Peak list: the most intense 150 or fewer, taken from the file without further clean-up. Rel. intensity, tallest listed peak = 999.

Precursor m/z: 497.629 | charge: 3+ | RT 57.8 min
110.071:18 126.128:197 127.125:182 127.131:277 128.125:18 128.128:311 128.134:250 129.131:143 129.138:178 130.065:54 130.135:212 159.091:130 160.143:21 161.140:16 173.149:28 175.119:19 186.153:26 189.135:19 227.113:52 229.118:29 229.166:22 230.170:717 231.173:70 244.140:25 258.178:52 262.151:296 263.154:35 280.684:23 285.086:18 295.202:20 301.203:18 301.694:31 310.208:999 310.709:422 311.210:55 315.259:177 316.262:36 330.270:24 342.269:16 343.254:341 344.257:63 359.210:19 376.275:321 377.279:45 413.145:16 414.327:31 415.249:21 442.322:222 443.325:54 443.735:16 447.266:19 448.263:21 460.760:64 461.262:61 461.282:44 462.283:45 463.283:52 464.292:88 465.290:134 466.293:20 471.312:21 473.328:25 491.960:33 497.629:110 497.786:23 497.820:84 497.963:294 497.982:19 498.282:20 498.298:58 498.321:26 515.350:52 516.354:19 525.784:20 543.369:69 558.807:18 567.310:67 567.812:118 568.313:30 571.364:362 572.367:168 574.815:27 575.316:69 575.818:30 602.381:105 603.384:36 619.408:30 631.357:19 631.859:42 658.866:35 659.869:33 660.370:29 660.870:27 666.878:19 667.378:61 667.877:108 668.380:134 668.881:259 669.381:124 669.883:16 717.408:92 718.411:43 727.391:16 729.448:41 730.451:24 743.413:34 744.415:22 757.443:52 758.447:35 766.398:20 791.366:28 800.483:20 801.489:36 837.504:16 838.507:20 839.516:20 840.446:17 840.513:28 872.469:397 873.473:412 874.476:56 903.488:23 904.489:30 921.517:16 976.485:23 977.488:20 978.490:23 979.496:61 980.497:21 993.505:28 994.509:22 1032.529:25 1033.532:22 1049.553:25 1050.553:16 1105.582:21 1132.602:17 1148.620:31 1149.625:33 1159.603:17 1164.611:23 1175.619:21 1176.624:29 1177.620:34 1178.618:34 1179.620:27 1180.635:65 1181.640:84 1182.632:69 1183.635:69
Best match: (tmt)-IVEWDSRK(tmt)
Confidence: firm, 98%
Runners-up: none found
Mods: a TMT 6/10/11-plex tag on the N-terminus and a TMT 6/10/11-plex tag on K8
Calculated mass: 1489.8659 Da
Matched intensity: 66%
Cleavages seen: 6 of 7
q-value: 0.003
Source protein: CD48 antigen (CD48, P09326)
Protein positions: 66-73
Measured neutral mass: 1489.865 Da
Order taken from the database: S6-R7
Ion assignments: 376.28 (y1), 619.41 (y3), 310.21 (y3(2+)), 460.76 (y5(2+)), 1049.55 (y6), 1148.62 (y7), 574.82 (y7(2+)), 343.25 (b1), 442.32 (b2), 571.36 (b3), 757.44 (b4), 872.47 (b5), 515.35 (y2-NH3), 258.18 (y2-NH3(2+)), 602.38 (y3-NH3), 301.20 (y3-H2O(2+)), 301.69 (y3-NH3(2+)), 717.41 (y4-NH3), 359.21 (y4-NH3(2+)), 903.49 (y5-NH3), 1032.53 (y6-NH3), 315.26 (a1), 414.33 (a2), 543.37 (a3), 729.45 (a4), 497.63 (parent(3+)), 229.12 (internal VE), 244.14 (internal SR), 159.09 (Imm-W), 230.17 (cleaved tag), 126.13 (tag reporter), 127.13 (tag reporter), 127.13 (tag reporter), 128.13 (tag reporter), 128.13 (tag reporter), 128.13 (tag reporter), 129.13 (tag reporter), 129.14 (tag reporter), 130.14 (tag reporter), 231.17 (cleaved tag iso1), 310.71 (y3(2+) iso1), 311.21 (y3(2+) iso2), 316.26 (a1 iso1), 344.26 (b1 iso1), 377.28 (y1 iso1), 443.33 (b2 iso1), 461.26 (y5(2+) iso1), 516.35 (y2-NH3 iso1), 572.37 (b3 iso1), 603.38 (y3-NH3 iso1), 718.41 (y4-NH3 iso1), 730.45 (a4 iso1), 758.45 (b4 iso1), 873.47 (b5 iso1), 874.48 (b5 iso2), 1033.53 (y6-NH3 iso1), 1050.55 (y6 iso1), 1149.63 (y7 iso1)

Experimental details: Species listed for the study: Homo sapiens and Bos taurus. The sample: strain: MM.1S; material: cells. Proteins were digested with trypsin. Instrument used: Orbitrap Fusion Lumos. Fragmentation used: HCD.